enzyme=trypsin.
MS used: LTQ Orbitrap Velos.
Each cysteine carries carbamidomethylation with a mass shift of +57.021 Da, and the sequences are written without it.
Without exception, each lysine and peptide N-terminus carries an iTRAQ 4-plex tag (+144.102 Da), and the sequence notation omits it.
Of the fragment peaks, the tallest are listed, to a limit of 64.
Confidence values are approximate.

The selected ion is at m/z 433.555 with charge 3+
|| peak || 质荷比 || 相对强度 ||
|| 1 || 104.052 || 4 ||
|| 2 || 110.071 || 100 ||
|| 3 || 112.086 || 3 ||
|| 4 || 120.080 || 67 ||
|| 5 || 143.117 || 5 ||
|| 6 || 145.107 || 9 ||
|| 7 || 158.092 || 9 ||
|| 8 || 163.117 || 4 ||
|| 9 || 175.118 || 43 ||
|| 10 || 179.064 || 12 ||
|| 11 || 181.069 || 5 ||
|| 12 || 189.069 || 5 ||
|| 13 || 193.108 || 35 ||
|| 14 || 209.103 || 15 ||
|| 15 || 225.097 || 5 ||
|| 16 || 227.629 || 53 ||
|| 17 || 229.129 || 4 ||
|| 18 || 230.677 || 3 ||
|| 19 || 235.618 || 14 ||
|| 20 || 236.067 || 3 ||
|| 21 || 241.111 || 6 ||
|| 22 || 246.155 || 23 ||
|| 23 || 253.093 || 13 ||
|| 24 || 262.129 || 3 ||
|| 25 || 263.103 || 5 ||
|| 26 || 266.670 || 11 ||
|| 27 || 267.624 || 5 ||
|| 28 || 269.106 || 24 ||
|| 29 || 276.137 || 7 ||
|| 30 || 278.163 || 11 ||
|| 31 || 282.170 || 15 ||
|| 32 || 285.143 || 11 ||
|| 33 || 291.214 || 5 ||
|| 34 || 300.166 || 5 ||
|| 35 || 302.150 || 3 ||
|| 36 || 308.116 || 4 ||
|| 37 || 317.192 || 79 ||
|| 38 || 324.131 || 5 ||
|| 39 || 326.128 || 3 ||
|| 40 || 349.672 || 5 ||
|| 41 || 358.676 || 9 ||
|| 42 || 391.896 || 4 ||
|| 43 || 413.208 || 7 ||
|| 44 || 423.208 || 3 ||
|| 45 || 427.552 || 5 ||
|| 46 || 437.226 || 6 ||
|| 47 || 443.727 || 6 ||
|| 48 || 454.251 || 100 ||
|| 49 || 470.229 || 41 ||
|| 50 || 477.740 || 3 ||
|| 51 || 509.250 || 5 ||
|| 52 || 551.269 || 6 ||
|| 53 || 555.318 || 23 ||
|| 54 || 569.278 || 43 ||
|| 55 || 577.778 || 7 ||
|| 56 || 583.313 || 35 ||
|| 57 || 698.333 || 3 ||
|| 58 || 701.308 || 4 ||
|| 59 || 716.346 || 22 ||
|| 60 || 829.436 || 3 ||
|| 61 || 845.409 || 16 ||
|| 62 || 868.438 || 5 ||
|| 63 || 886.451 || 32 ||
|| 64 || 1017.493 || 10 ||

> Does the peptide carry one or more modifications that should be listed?
No, none.

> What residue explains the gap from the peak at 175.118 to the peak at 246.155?
The step is 71.037; alanine (A) has residue mass 71.037 and matches it.

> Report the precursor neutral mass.
1297.643 Da, found by subtracting 1.00728 from the m/z and multiplying the difference by 3.

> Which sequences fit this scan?
1) HMGLFDHAAR - 99%

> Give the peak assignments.
y1 175.118
y2 246.155
y3 317.192
y4 454.251
y4++ 227.629
y5 569.278
y5++ 285.143
y6 716.346
y6++ 358.676
y7 829.436
y8 886.451
y8++ 443.727
y9 1017.493
y9++ 509.250
b1 282.170
b2 413.208
b3 470.229
b3++ 235.618
b4 583.313
b6 845.409
b6++ 423.208
y1-NH3 158.092
y2-NH3 229.129
y3-NH3 300.166
y4-NH3 437.226
y5-H2O 551.269
y5-H2O++ 276.137
y6-H2O 698.333
y6-H2O++ 349.672
y8-H2O 868.438
a4 555.318
precursor-H2O+++ 427.552
MG internal 189.069
HA internal 209.103
DH-CO internal 225.097
DH internal 253.093
FD internal 263.103
MGL internal 302.150
DHA internal 324.131
imm(M) 104.052
imm(H) 110.071
imm(R-NH3) 112.086
imm(F) 120.080
cleaved tag 145.107

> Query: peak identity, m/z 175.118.
The ion at m/z 175.118 is y1, corresponding to the last residue (R), charge 1+.

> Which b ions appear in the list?
b1, b2, b3, b4 and b6.

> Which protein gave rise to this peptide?
Isocitrate dehydrogenase [NAD] subunit alpha, mitochondrial (IDH3A, P50213), residues 317 to 326.